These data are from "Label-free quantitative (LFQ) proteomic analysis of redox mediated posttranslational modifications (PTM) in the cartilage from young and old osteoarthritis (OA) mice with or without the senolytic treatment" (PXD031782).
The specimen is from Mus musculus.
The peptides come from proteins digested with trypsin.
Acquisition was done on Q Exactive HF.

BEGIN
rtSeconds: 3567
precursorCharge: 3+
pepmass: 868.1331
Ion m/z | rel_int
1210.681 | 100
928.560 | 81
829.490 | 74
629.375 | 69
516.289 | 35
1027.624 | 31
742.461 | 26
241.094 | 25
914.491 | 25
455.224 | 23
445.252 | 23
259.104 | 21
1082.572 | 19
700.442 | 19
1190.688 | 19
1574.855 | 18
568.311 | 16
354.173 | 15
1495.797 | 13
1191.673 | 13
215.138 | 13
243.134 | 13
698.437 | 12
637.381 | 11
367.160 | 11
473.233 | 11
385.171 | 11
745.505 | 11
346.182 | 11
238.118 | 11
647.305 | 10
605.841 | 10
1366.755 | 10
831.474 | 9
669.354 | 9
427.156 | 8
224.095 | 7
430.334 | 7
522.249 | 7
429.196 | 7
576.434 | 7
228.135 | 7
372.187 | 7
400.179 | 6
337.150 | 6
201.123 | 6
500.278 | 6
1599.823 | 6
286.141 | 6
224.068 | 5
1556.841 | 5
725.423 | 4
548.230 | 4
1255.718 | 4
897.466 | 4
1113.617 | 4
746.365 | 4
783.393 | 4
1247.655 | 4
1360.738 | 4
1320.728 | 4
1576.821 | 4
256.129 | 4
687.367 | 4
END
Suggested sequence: (cam)-NSITLTNLNPGTEYVVSIIAVNGR - 70%
What each peak is: y9 928.560 | y8 829.490 | y6 629.375 | y5 516.289 | y10 1027.624 | y7 742.461 | b2-H2O 241.094 | b8 914.491 | b4-H2O 455.224 | y4 445.252 | b2 259.104 | y11 1190.688 | y15 1574.855 | b5-H2O 568.311 | b3-H2O 354.173 | int IT 215.138 | b4 473.233 | int PGTE 385.171 | y3 346.182 | int PGT-H2O 238.118 | int PGTEYV 647.305 | b6-H2O 669.354 | int NL 228.135 | b3 372.187 | int SI 201.123 | y15-H2O 1556.841 | y7-NH3 725.423 | b8-NH3 897.466 | b7-H2O 783.393 | int PGT 256.129 | b6 687.367